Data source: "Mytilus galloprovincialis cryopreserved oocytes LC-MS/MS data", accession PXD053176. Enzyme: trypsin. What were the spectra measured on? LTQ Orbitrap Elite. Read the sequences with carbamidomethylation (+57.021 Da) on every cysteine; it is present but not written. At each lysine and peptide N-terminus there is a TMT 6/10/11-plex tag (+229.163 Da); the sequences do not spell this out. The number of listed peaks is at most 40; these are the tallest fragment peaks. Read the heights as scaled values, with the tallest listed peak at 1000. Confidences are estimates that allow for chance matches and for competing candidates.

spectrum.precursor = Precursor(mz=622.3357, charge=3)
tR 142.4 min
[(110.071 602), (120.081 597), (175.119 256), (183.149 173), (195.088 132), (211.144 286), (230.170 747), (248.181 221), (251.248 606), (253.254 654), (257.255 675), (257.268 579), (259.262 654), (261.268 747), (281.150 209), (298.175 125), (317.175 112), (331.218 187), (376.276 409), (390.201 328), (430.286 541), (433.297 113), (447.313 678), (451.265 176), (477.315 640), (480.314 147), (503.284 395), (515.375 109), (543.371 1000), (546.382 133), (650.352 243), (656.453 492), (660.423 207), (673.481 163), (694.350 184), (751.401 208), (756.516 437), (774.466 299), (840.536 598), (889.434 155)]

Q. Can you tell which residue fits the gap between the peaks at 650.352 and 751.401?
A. That is a gap of 101.049, so it matches threonine (T) (residue mass 101.048).

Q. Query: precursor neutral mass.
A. Taking the proton mass 1.00728 off the m/z and then multiplying by 3 gives 1863.985 Da.

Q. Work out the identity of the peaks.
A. {"175.119": "y1 +R", "451.265": "y3 +YI", "694.350": "y5 +QD", "390.201": "b1 +C", "503.284": "b2 +L", "650.352": "b3 +F", "751.401": "b4 +T", "110.071": "H immonium", "120.081": "F immonium", "230.170": "cleaved tag"}

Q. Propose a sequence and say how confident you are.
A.
- CLFTLLGHQDYIR [confident, 99%]

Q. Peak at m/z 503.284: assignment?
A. The annotation at m/z 503.284 is b2, which stands for the first 2 residues (CL), charge 1+.

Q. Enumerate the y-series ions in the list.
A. y1, y3 and y5.